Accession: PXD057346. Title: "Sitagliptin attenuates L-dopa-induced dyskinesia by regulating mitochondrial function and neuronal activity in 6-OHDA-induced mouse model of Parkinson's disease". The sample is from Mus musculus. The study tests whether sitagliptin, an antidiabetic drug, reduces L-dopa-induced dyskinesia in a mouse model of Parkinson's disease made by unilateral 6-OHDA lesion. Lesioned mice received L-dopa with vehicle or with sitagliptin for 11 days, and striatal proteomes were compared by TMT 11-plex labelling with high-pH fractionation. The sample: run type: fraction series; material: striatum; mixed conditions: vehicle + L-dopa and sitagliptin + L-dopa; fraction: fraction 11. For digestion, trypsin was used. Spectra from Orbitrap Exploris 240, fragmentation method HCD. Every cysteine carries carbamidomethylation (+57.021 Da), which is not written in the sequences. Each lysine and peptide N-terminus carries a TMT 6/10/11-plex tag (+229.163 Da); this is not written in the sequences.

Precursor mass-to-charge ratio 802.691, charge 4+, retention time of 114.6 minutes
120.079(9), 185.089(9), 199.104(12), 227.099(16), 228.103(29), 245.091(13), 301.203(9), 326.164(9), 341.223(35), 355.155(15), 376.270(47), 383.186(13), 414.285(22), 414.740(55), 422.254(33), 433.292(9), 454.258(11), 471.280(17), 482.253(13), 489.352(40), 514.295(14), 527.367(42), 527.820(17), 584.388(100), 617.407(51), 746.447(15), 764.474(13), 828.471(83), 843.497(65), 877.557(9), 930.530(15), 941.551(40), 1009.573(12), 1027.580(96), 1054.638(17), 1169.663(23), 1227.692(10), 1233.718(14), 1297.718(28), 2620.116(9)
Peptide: AILGPM[Oxidation]LLDQPLDGVTTSLPSPEQLK
Estimated confidence: 99%
Other possibilities: none found
Mods: oxidation on M6; Chemical formula: C138[13C]8H245N31[15N]2O44S; Theoretical neutral mass: 3206.7878 Da; Protein's organism: Mus musculus; Measured neutral mass: 3206.735 Da; Stretches of unproven order: P5-M6, P11-T17, S18-L19
Fragment assignments:
| m/z | ion |
|---|---|
| 185.089 | internal PS |
| 199.104 | internal PE-CO |
| 227.099 | internal PE |
| 245.091 | internal PM[Oxidation] |
| 301.203 | b1 |
| 326.164 | internal PLD |
| 355.155 | internal PEQ |
| 376.270 | y1 |
| 383.186 | internal PLDG |
| 414.285 | b2 |
| 422.254 | y5^2 |
| 482.253 | internal PLDGV |
| 489.352 | y2 |
| 514.295 | y7^2 |
| 527.367 | b3 |
| 584.388 | b4 |
| 617.407 | y3 |
| 746.447 | y4 |
| 764.474 | b6-CH4SO |
| 828.471 | b6 |
| 843.497 | y5 |
| 877.557 | b7-CH4SO |
| 930.530 | y6 |
| 941.551 | b7 |
| 1009.573 | y7-H2O |
| 1027.580 | y7 |
| 1054.638 | b8 |
| 1169.663 | b9 |
| 1227.692 | y9 |
| 1233.718 | b10-CH4SO |
| 1297.718 | b10 |